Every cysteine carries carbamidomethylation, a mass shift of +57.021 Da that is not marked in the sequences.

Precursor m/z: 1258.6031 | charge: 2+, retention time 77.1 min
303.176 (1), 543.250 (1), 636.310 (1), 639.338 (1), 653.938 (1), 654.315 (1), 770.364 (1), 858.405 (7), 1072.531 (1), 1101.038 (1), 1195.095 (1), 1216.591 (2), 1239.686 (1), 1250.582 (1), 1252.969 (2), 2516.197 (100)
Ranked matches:
1) GAGDLLGGEQSGFINEIGFDTYQK	tentative
Matched peaks: 636.310 y5-18 | 654.315 y5 | 770.364 b9 | 858.405 y7 | 2516.197 parent

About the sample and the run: Sample origin: Flavobacterium johnsoniae. Enzyme used for proteolysis: trypsin. The peptides were measured on timsTOF Pro.